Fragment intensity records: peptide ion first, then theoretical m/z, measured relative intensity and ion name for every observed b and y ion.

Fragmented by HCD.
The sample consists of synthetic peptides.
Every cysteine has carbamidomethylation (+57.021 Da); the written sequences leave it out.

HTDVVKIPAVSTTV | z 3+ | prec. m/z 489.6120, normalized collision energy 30
110.07	26	imm. H
118.09	69	y_1
219.13	72	y_2
239.11	25	b_2
320.18	7	y_3
340.69	3	b_6^2
354.14	10	b_3
397.23	31	b_7^2
445.76	3	b_8^2
453.21	21	b_4
481.28	100	b_9^2
507.81	4	y_10^2
530.81	54	b_10^2
552.28	54	b_5
574.33	12	b_11^2
624.85	9	b_12^2
675.37	5	b_13^2
680.37	21	b_6
793.46	13	b_7
961.55	3	b_9

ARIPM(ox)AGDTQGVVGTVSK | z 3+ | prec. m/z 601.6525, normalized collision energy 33
147.11	24	y_1
219.64	3	b_4^2
228.15	15	b_2
234.14	34	y_2
293.16	14	b_5^2
328.68	7	b_6^2
333.21	14	y_3
341.23	34	b_3
357.19	9	b_7^2
414.71	8	b_8^2
434.26	9	y_4
465.23	24	b_9^2
491.28	60	y_5
529.26	4	b_10^2
557.77	26	b_11^2
585.32	30	b_5
590.35	80	y_6
656.35	14	b_6
689.42	18	y_7
713.38	24	b_7
731.86	4	y_15^2
746.44	100	y_8
828.40	55	b_8
866.46	4	y_17^2
874.50	10	y_9
929.45	16	b_9
975.55	7	y_10
1057.51	7	b_10
1114.53	22	b_11
1213.60	5	b_12

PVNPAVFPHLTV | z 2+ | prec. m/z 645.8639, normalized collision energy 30
110.07	5	imm. H
197.13	64	b_2
219.13	5	y_2
311.17	100	b_3
332.22	2	y_3
408.22	4	b_4
469.28	11	y_4
479.26	9	b_5
480.26	45	b_9^2
490.78	17	y_9^2
536.80	13	b_10^2
547.80	11	y_10^2
566.33	57	y_5
578.33	13	b_6
587.32	9	b_11^2
713.40	32	y_6
725.40	10	b_7
812.47	10	y_7
822.45	3	b_8
883.50	6	y_8
959.51	6	b_9
980.56	63	y_9
1094.60	30	y_10
1193.67	4	y_11

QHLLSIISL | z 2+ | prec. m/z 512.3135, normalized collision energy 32
110.07	1	imm. H
132.10	38	y_1
219.13	100	y_2
266.12	14	b_2
332.22	3	y_3
379.21	22	b_3
492.29	16	b_4
579.32	27	b_5
692.41	44	b_6
805.49	14	b_7
892.53	3	b_8

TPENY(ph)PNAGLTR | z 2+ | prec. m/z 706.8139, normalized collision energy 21
175.12	11	y_1
199.11	6	b_2
276.17	7	y_2
328.15	10	b_3
442.19	7	b_4
446.27	8	y_4
607.76	51	y_10^2
656.29	100	y_11^2
685.22	54	b_5
728.40	78	y_7
971.43	11	y_8
1085.48	24	y_9
1214.52	9	y_10

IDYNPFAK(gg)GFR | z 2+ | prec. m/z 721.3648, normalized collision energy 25
175.12	9	y_1
229.12	13	b_2
322.19	2	y_2
379.21	17	y_3
392.18	12	b_3
468.76	26	y_7^2
506.22	16	b_4
525.78	11	y_8^2
603.28	1	b_5
607.31	23	y_9^2
621.35	11	y_4
664.82	10	y_10^2
692.38	9	y_5
821.38	2	b_7
839.45	8	y_6
936.51	100	y_7
1050.55	18	y_8
1063.52	4	b_8
1213.61	7	y_9
1328.64	3	y_10

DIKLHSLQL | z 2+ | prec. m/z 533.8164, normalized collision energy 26
132.10	21	y_1
229.12	27	b_2
260.16	45	y_2
347.70	6	b_6^2
357.21	6	b_3
373.24	6	y_3
404.24	12	b_7^2
419.76	30	y_7^2
468.27	100	b_8^2
470.30	12	b_4
476.30	42	y_8^2
597.34	15	y_5
607.36	33	b_5
694.39	12	b_6
710.42	18	y_6
807.47	52	b_7
838.51	42	y_7